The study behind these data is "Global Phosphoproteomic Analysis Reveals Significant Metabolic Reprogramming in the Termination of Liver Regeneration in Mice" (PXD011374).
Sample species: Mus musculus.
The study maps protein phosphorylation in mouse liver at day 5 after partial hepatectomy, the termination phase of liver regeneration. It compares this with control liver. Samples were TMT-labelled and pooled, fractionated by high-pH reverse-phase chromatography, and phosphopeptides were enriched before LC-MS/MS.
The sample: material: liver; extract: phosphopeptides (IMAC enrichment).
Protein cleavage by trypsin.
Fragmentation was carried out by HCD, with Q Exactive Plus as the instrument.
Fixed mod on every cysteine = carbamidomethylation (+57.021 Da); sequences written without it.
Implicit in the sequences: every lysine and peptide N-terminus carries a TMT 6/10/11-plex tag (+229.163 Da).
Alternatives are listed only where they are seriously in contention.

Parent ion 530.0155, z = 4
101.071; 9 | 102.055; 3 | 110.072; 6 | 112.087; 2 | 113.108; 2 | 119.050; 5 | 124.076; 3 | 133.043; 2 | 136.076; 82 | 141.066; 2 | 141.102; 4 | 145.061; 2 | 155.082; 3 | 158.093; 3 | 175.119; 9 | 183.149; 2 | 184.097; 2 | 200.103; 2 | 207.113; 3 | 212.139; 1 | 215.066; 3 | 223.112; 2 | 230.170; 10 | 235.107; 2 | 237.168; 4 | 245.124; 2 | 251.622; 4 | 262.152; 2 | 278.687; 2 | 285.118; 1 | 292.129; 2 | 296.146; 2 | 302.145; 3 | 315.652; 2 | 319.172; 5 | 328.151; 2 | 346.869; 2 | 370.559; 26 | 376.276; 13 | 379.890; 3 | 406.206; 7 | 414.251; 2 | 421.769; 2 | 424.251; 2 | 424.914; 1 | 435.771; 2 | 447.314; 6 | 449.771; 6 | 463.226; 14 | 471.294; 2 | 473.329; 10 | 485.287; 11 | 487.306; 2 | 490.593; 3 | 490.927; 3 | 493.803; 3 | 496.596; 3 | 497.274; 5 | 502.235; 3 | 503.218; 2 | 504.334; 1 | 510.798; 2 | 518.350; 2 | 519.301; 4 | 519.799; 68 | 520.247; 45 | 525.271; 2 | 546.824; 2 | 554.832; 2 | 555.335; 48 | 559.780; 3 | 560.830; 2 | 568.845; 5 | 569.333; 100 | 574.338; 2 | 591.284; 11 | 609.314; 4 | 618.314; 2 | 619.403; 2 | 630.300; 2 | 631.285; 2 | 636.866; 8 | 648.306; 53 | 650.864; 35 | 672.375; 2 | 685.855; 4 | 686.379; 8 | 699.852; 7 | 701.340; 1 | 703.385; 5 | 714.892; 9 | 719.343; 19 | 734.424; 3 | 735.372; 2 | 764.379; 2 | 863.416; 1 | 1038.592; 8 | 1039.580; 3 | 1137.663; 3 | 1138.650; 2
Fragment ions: 175.12 [y1] | 262.15 [y2] | 319.17 [y3] | 406.21 [y4] | 463.23 [y5] | 520.25 [y6] | 591.28 [y7] | 296.15 [y7^2+] | 648.31 [y8] | 719.34 [y9] | 414.25 [b6^2+] | 449.77 [b7^2+] | 485.29 [b8^2+] | 618.31 [b10^2+] | 699.85 [b11^2+] | 735.37 [b12^2+] | 158.09 [y1-17] | 245.12 [y2-17] | 302.15 [y3-17] | 223.11 [y5-18^2+] | 502.24 [y6-18] | 503.22 [y6-17] | 251.62 [y6-18^2+] | 630.30 [y8-18] | 631.29 [y8-17] | 315.65 [y8-18^2+] | 1038.59 [b9-98] | 519.80 [b9-98^2+] | 559.78 [b9-18^2+] | 1137.66 [b10-98] | 569.33 [b10-98^2+] | 609.31 [b10-18^2+] | 650.86 [b11-98^2+] | 686.38 [b12-98^2+] | 714.89 [b13-98^2+] | 145.06 [GS internal] | 200.10 [AGA internal] | 207.11 [YA-28 internal] | 235.11 [YA internal] | 292.13 [YAG internal] | 112.09 [imm. R-17] | 136.08 [imm. Y] | 230.17 [intact tag]
First choice: VRPASSAAS[Phospho]VYAGAGGSGSR
Confidence: high, 98%
Formula: C82[13C]4H143N27[15N]O32P; Matched intensity: 69%; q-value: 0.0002; Source protein: Keratin, type I cytoskeletal 18 (Krt18, P05784); Measured neutral mass: 2116.033 Da; Residues the ladder does not order: V1-S6, S9-V10